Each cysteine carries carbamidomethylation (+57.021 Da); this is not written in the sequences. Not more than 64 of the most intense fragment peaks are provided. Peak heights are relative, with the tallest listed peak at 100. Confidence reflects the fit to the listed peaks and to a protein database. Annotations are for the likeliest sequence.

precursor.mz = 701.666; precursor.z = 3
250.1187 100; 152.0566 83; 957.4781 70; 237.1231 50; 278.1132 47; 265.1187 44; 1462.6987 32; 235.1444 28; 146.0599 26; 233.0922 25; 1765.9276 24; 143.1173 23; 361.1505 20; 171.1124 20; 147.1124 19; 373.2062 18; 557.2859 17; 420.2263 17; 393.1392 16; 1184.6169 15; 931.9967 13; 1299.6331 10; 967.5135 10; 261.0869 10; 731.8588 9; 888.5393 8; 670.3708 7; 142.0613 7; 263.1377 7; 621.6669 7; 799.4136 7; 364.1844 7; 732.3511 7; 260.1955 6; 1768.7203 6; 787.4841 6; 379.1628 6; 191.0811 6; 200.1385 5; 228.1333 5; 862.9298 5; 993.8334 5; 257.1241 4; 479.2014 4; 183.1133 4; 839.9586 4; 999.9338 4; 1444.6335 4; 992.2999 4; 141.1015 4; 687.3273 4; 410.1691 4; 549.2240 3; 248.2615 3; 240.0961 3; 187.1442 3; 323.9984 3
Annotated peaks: 143.12 [internal LG-CO], 147.11 [y1], 171.11 [internal LG], 200.14 [internal NL-CO], 228.13 [internal NL], 235.14 [internal YV-CO], 237.12 [internal YT-CO], 250.12 [a2], 260.20 [y2], 261.09 [b2-NH3], 263.14 [internal YV], 265.12 [internal YT], 278.11 [b2], 361.15 [b3-H2O], 364.18 [internal TYV], 379.16 [b3], 393.14 [internal YDN], 420.23 [y3], 557.29 [y4], 670.37 [y5], 731.86 [y12++], 799.41 [y6], 862.93 [y14++], 957.48 [y8], 1184.62 [y10], 1299.63 [y11], 1462.70 [y12]
Proposed peptide: NYTYVYDNLGTELHCLK, 99%
PTMs: only the fixed ones | Elemental formula: C94H139N23O30S | Explained intensity: 66% | Backbone bonds with an ion: 12 of 16 | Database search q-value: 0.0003 | Protein: WD repeat-containing protein 46 (wdr-46, Q19873) | Location: 230-246 | Organism: Caenorhabditis elegans | Neutral mass: 2101.976 Da

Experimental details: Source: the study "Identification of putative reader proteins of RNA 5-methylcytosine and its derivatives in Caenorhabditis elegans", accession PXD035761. The biological source of the sample is Caenorhabditis elegans. Digestion enzyme: trypsin. Which instrument? Q Exactive. The software merged each recognised isotope cluster into one peak at charge 1.